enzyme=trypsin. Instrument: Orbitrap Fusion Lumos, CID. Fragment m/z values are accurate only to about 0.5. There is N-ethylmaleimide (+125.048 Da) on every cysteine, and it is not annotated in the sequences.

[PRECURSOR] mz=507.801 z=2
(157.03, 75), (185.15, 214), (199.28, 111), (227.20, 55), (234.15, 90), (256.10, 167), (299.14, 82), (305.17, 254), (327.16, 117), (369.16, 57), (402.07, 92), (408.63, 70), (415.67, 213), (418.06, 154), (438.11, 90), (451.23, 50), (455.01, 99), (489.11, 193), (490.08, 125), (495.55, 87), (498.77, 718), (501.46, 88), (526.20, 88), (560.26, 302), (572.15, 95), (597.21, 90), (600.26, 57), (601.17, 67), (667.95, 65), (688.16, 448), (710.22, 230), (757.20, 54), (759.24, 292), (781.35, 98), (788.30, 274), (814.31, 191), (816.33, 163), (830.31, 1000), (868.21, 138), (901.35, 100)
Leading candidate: LAAAQAAIASK (99%)
Chemical formula: C44H79N13O14
Matched intensity: 76%
Bonds covered: 10 of 10
Measured neutral mass: 1013.587 Da
Ions assigned:
157.03  a_2
185.15  b_2
234.15  y_2
256.10  b_3
299.14  a_4
305.17  y_3
327.16  b_4
415.67  y_9 2+
418.06  y_4
438.11  b_5-NH3
451.23  y_10 2+
455.01  b_5
489.11  y_5
498.77  prec-H2O 2+
526.20  b_6
560.26  y_6
597.21  b_7
688.16  y_7
710.22  b_8
759.24  y_8
781.35  b_9
830.31  y_9
868.21  b_10
901.35  y_10